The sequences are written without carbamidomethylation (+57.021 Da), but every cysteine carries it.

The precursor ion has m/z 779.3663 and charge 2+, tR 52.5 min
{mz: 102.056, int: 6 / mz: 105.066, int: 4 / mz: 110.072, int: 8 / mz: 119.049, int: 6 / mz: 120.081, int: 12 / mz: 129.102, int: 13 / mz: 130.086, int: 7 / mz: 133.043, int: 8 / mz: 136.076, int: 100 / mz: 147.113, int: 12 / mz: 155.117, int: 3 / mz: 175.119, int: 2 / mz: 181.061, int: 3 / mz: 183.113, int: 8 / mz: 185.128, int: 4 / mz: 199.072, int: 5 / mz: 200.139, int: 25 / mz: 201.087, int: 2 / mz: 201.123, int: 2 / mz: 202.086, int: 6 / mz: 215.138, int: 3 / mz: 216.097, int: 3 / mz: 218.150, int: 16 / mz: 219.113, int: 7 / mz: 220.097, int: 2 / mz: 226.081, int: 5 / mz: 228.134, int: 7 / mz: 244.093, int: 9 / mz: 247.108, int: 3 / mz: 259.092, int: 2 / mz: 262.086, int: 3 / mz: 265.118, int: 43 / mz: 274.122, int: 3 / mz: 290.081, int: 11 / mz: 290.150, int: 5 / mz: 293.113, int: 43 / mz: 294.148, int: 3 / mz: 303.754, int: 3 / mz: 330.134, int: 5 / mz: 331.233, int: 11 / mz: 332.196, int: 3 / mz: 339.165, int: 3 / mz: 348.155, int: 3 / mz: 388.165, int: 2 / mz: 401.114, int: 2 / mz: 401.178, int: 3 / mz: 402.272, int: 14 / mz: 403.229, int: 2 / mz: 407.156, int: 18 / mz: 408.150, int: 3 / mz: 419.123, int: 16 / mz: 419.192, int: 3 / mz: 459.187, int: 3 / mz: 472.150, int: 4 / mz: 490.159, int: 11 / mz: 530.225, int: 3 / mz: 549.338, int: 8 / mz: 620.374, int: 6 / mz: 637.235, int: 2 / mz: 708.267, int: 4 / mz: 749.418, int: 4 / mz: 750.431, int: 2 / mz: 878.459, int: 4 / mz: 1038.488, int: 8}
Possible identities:
1. YENICEEAFALAK (prob. 99%)
PTMs: only the fixed ones
Precursor mass error: -0.0 ppm
Intensity explained: 83%
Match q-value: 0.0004
Source protein: 2-oxoglutarate dehydrogenase, mitochondrial (Ogdh1, A8JNU6)
Location: 556-568
Neutral mass: 1556.718 Da
Ions assigned:
102.06,Imm-E
120.08,Imm-F
129.10,y_1-H2O
130.09,y_1-NH3
133.04,Imm-C(cam)
136.08,Imm-Y
147.11,y_1
185.13,AL internal
200.14,y_2-H2O
201.09,EA internal
201.12,y_2-NH3
216.10,EN-CO internal
218.15,y_2
219.11,AF internal
226.08,EN-H2O internal
228.13,NI internal
244.09,EN internal
259.09,EE internal
262.09,CE-CO internal
265.12,a_2
274.12,IC internal
290.08,CE internal
290.15,AFA internal
293.11,b_2
331.23,y_3
332.20,FAL internal
348.16,EAF internal
388.17,NIC internal
401.11,CEE-H2O internal
402.27,y_4
407.16,b_3
419.12,CEE internal
419.19,EAFA internal
490.16,CEEA internal
549.34,y_5
620.37,y_6
749.42,y_7
878.46,y_8
1038.49,y_9

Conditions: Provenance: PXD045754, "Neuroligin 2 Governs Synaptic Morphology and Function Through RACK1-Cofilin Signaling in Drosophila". Sampled organism(s): Drosophila melanogaster. The study asks how Drosophila Neuroligin 2 (DNlg2) controls F-actin assembly at the neuromuscular junction. Mass spectrometry was used to find DNlg2-interacting proteins. One experiment used GFP-Trap pull-down of EGFP-tagged DNlg2 against a GFP-only control. The other used GST pull-downs of the extracellular and intracellular DNlg2 fragments incubated with adult fly head lysate. Proteolytic enzyme: trypsin. Instrument: Q Exactive; fragmentation: HCD.